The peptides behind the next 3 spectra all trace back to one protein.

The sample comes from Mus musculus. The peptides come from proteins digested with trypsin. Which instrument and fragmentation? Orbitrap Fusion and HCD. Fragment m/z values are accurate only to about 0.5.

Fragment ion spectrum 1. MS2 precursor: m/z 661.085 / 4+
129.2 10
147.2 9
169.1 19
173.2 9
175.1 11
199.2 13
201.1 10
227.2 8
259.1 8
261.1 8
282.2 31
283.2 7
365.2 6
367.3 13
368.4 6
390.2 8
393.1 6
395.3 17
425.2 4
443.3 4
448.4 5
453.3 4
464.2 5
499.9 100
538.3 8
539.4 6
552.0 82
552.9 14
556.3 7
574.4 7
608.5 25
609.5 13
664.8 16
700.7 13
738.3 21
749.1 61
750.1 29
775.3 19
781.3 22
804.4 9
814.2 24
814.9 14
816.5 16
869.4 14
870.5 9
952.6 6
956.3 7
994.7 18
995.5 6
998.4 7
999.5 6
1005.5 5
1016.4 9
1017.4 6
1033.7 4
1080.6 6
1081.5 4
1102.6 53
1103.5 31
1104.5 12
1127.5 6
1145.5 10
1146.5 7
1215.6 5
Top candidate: EANKLAEMEEPALLPGENIKDMAK - 99%
Ions assigned:
129.2 10 y1-H2O
147.2 9 y1
169.1 19 ?
173.2 9 a2
175.1 11 y3^2
199.2 13 ?
201.1 10 b2
227.2 8 ?
259.1 8 ?
261.1 8 ?
282.2 31 ?
283.2 7 ?
365.2 6 ?
367.3 13 ?
368.4 6 ?
390.2 8 ?
393.1 6 ?
395.3 17 ?
425.2 4 b4-H2O
443.3 4 b4
448.4 5 ?
453.3 4 ?
464.2 5 y4
499.9 100 y14^3
538.3 8 b5-H2O
539.4 6 ?
552.0 82 y10^2
552.9 14 ?
556.3 7 b5
574.4 7 y5-H2O
608.5 25 y11^2
609.5 13 ?
664.8 16 y12^2
700.7 13 y13^2
738.3 21 b7-H2O
749.1 61 y14^2
750.1 29 ?
775.3 19 ?
781.3 22 ?
804.4 9 y15-H2O^2
814.2 24 ?
814.9 14 ?
816.5 16 ?
869.4 14 ?
870.5 9 ?
952.6 6 ?
956.3 7 ?
994.7 18 ?
995.5 6 ?
998.4 7 b9-H2O
999.5 6 ?
1005.5 5 y9
1016.4 9 b9
1017.4 6 b9 iso1
1033.7 4 ?
1080.6 6 b20-H2O^2
1081.5 4 ?
1102.6 53 y10
1103.5 31 y10 iso1
1104.5 12 ?
1127.5 6 b10-H2O
1145.5 10 b10
1146.5 7 b10 iso1
1215.6 5 y11

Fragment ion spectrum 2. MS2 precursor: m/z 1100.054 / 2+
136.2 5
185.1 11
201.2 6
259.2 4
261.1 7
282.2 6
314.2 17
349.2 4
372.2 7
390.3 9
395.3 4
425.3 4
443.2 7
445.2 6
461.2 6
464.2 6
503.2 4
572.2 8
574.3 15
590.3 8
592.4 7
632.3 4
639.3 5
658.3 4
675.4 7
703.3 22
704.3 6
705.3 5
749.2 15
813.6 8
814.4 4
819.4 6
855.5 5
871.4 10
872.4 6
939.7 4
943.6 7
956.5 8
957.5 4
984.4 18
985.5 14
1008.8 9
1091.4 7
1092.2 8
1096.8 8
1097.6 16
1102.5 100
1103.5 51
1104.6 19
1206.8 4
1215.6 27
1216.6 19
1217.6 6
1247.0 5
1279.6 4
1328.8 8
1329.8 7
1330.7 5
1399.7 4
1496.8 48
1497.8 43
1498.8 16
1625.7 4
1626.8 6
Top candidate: LAEMEEPALLPGENIKDMAK - 99%
Ions assigned:
136.2 5 ?
185.1 11 b2
201.2 6 y2-NH3
259.2 4 ?
261.1 7 ?
282.2 6 ?
314.2 17 b3
349.2 4 y3
372.2 7 ?
390.3 9 ?
395.3 4 ?
425.3 4 ?
443.2 7 ?
445.2 6 b4
461.2 6 ?
464.2 6 y4
503.2 4 ?
572.2 8 ?
574.3 15 b5
590.3 8 ?
592.4 7 y5
632.3 4 ?
639.3 5 ?
658.3 4 ?
675.4 7 a6
703.3 22 b6
704.3 6 b6 iso1
705.3 5 ?
749.2 15 y14^2
813.6 8 y15^2
814.4 4 ?
819.4 6 y7
855.5 5 ?
871.4 10 b8
872.4 6 b8 iso1
939.7 4 ?
943.6 7 y17^2
956.5 8 a9
957.5 4 ?
984.4 18 b9
985.5 14 b9 iso1
1008.8 9 ?
1091.4 7 ?
1092.2 8 ?
1096.8 8 ?
1097.6 16 b10
1102.5 100 y10
1103.5 51 y10 iso1
1104.6 19 ?
1206.8 4 ?
1215.6 27 y11
1216.6 19 y11 iso1
1217.6 6 ?
1247.0 5 ?
1279.6 4 ?
1328.8 8 y12
1329.8 7 y12 iso1
1330.7 5 ?
1399.7 4 y13
1496.8 48 y14
1497.8 43 y14 iso1
1498.8 16 ?
1625.7 4 y15
1626.8 6 ?

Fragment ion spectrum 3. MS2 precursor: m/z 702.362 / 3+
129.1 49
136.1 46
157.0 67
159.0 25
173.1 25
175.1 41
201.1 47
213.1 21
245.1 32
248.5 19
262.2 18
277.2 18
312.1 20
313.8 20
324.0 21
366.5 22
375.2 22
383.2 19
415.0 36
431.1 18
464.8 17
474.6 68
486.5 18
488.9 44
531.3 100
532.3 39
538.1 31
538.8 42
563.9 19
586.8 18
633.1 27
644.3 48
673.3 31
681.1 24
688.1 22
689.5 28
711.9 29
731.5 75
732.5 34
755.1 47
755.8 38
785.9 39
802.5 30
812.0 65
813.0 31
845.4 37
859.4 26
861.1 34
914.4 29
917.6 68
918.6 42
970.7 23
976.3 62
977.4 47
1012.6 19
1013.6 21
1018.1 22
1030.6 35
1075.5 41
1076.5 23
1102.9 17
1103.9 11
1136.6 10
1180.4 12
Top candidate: SM(ox)ERDPPFVLDASLGVISR - 99%
Ions assigned:
129.1 49 ?
136.1 46 ?
157.0 67 ?
159.0 25 ?
173.1 25 ?
175.1 41 y1
201.1 47 ?
213.1 21 ?
245.1 32 ?
248.5 19 ?
262.2 18 y2
277.2 18 ?
312.1 20 ?
313.8 20 ?
324.0 21 ?
366.5 22 y7^2 or b6^2
375.2 22 y3
383.2 19 ?
415.0 36 ?
431.1 18 ?
464.8 17 ?
474.6 68 ?
486.5 18 ?
488.9 44 b8^2
531.3 100 y5
532.3 39 y5 iso1
538.1 31 b9^2
538.8 42 ?
563.9 19 ?
586.8 18 ?
633.1 27 ?
644.3 48 y6
673.3 31 ?
681.1 24 ?
688.1 22 b12^2
689.5 28 ?
711.9 29 ?
731.5 75 y7
732.5 34 y7 iso1
755.1 47 ?
755.8 38 ?
785.9 39 ?
802.5 30 y8
812.0 65 ?
813.0 31 ?
845.4 37 ?
859.4 26 ?
861.1 34 ?
914.4 29 ?
917.6 68 y9
918.6 42 y9 iso1
970.7 23 ?
976.3 62 b8
977.4 47 b8 iso1
1012.6 19 y10-H2O
1013.6 21 y10-NH3
1018.1 22 ?
1030.6 35 y10
1075.5 41 b9
1076.5 23 b9 iso1
1102.9 17 ?
1103.9 11 ?
1136.6 10 ?
1180.4 12 ?

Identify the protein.
Phosphatidylinositol-3,5-bisphosphate 3-phosphatase MTMR2 (Mtmr2, Q9Z2D1).

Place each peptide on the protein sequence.
EANKLAEMEEPALLPGENIKDMAK (66-89), LAEMEEPALLPGENIKDMAK (70-89), SMERDPPFVLDASLGVISR (116-134).

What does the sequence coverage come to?
43 of 643 residues; coverage 7%.